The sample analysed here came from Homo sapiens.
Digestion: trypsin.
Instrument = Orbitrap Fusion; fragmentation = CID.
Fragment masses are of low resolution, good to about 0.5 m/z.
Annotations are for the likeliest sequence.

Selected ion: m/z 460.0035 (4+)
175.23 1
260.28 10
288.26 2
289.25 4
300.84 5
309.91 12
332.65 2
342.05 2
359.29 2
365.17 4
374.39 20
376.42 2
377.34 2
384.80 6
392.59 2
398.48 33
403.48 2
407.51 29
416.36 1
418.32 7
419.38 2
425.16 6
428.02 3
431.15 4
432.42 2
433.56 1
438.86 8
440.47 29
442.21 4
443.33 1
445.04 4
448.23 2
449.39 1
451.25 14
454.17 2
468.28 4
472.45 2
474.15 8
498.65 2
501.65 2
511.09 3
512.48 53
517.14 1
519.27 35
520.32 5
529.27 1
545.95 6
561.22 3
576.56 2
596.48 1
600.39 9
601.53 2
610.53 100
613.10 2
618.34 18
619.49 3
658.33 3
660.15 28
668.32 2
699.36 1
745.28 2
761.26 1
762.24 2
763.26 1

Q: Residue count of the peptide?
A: 14 residues.

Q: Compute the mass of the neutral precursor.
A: 1835.985 Da, from (m/z − 1.00728) × 4.

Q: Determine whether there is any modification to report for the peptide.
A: Yes (a TMT 6/10/11-plex tag on the N-terminus).

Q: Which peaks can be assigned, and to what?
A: 289.25 -> y2 +NR, 418.32 -> y3 +E, 519.27 -> y4 +T, 260.28 -> y4²⁺, 618.34 -> y5 +V, 309.91 -> y5²⁺, 432.42 -> b2 +[+229.1629]-TT, 668.32 -> b4 +VH, 438.86 -> b6²⁺ +HA, 512.48 -> b7²⁺ +F, 374.39 -> b8³⁺ +P, 610.53 -> b9²⁺ +V, 660.15 -> b10²⁺ +V, 440.47 -> b10³⁺, 474.15 -> b11³⁺ +T, 600.39 -> y5-H2O, 407.51 -> b9³⁺ or y7²⁺, 419.38 -> y3 M+1, 520.32 -> y4 M+1, 601.53 -> y5-H2O M+1, 619.49 -> y5 M+1

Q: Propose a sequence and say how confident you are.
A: [+229.1629]-TTVHHAFPVVTENR
How sure: 0.99